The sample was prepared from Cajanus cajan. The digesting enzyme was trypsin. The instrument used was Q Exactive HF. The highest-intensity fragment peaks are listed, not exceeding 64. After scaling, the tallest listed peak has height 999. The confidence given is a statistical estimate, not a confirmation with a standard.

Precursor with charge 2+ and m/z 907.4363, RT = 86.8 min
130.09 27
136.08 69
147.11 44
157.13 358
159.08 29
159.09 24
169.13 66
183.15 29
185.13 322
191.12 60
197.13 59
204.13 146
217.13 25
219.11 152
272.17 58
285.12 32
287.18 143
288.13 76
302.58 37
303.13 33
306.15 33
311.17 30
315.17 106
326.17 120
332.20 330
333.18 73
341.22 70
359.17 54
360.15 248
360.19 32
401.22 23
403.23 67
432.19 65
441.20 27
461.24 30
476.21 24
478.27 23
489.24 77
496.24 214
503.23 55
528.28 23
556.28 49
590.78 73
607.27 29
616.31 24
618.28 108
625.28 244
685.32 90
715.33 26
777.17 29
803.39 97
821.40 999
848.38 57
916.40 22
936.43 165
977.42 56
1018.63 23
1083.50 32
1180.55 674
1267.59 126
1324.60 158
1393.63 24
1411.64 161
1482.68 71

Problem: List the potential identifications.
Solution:
1. AIFASGSPFDPVEYEGK (confident)

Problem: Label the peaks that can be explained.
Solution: y1-NH3 (130.09), imm Y (136.08), y1 (147.11), a2 (157.13), internal AS (159.08), internal PV-CO (169.13), b2 (185.13), internal FA-CO (191.12), internal PV (197.13), y2 (204.13), internal FA (219.11), internal FAS-H2O (288.13), internal ASGS (303.13), internal FAS (306.15), y3-H2O (315.17), internal PVE (326.17), b3 (332.20), y3 (333.18), internal PFD (360.15), b4 (403.23), internal DPVE (441.20), internal PVEY (489.24), y4 (496.24), internal PFDPV (556.28), y10 2+ (590.78), y5-H2O (607.27), b7-H2O (616.31), internal PVEYE (618.28), y5 (625.28), internal PFDPVE (685.32), y7-H2O (803.39), y7 (821.40), y8 (936.43), y9 (1083.50), y10 (1180.55), y11 (1267.59), y12 (1324.60), y13-H2O (1393.63), y13 (1411.64), y14 (1482.68)

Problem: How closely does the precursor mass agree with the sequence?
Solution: +0.6 ppm, based on a calculated m/z of 907.4358.